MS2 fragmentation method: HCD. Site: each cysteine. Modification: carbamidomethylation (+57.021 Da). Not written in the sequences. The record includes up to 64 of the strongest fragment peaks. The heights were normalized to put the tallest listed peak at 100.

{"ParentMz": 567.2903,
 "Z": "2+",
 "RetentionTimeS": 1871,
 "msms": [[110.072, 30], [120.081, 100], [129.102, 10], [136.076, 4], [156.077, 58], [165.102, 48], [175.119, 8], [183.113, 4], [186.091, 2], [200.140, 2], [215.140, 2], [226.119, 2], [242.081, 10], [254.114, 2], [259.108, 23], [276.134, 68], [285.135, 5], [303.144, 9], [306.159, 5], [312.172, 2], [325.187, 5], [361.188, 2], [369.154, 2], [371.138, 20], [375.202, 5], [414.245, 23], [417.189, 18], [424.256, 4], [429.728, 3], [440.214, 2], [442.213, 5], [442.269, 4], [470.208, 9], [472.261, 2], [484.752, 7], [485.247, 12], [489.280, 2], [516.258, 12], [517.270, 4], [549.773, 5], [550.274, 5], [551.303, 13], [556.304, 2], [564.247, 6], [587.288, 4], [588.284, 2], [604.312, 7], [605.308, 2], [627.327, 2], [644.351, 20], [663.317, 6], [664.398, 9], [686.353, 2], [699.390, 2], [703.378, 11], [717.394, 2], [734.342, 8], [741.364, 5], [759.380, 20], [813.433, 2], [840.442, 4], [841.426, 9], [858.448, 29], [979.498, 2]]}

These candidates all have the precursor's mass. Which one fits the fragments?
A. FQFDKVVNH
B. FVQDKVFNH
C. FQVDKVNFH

Final answer: C, FQVDKVNFH. b and y ions matched: 4 for A, 7 for B and 11 for C.

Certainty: high
Identified fragments: {"110.072": "immonium H", "120.081": "immonium F", "156.077": "y1", "259.108": "b2-NH3", "276.134": "b2", "285.135": "y2-H2O", "303.144": "y2", "361.188": "internal-VNF", "375.202": "b3", "417.189": "y3", "429.728": "y7(2+)", "442.269": "internal-VDKV", "484.752": "y8-H2O(2+)", "485.247": "y8-NH3(2+)", "489.280": "internal-KVNF", "516.258": "y4", "627.327": "y5-NH3", "644.351": "y5", "699.390": "b6-H2O", "717.394": "b6", "741.364": "y6-H2O", "759.380": "y6", "813.433": "b7-H2O", "840.442": "y7-H2O", "841.426": "y7-NH3", "858.448": "y7"}